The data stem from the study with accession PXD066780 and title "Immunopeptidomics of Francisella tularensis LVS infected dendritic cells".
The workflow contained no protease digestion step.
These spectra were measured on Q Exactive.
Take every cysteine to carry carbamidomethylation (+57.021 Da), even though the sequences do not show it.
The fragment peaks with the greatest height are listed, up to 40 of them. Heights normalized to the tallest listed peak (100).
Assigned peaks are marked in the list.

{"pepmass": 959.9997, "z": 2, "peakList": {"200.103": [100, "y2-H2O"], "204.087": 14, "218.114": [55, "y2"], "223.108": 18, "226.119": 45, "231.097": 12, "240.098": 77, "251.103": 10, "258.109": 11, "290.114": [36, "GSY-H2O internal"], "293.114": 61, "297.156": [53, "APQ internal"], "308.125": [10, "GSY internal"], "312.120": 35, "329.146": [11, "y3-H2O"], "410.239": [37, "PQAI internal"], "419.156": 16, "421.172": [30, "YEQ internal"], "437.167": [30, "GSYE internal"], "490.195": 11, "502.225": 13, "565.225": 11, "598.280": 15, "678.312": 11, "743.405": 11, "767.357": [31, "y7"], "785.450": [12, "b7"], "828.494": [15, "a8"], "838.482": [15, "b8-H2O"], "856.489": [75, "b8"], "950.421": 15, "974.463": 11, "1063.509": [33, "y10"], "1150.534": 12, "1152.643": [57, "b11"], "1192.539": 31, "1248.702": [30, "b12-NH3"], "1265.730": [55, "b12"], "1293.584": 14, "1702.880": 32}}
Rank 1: IKINTTNAPQAIGSYEQA
Confidence: 90%
Lower-ranked matches: none
Chemical formula: C83H135N23O29 | Explained intensity: 58% | Backbone bonds with an ion: 5 of 17 | Organism: Francisella tularensis | Observed mass: 1917.985 Da